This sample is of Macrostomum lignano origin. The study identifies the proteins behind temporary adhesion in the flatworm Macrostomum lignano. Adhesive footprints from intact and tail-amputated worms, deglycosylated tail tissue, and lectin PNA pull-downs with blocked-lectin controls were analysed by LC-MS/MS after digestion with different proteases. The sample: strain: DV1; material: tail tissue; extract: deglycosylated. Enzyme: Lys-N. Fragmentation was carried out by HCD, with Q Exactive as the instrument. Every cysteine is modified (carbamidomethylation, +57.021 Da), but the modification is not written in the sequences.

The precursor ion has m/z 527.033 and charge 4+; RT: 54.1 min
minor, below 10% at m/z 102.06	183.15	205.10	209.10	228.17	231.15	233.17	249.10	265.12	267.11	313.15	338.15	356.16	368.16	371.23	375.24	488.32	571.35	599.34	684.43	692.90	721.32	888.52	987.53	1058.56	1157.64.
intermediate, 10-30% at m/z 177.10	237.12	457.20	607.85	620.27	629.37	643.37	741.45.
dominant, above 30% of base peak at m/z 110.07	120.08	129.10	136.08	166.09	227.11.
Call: KVFLENVIRDAVTYTEHA
Estimated probability: 0.99
Modifications: none
Formula: C95H149N25O29
Monoisotopic mass: 2104.0953 Da
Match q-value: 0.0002
Neutral mass: 2104.103 Da
Annotated peaks:
102.06	imm(E)
110.07	imm(H)
120.08	imm(F)
136.08	imm(Y)
209.10	y2-H2O
227.11	y2
228.17	b2
237.12	TY-CO internal
249.10	EH-H2O internal
265.12	TY internal
267.11	EH internal
338.15	y3-H2O
356.16	y3
368.16	TEH internal
375.24	b3
457.20	y4
488.32	b4
599.34	b10-NH3²⁺
607.85	b10²⁺
620.27	y5
643.37	b11²⁺
692.90	b12²⁺
721.32	y6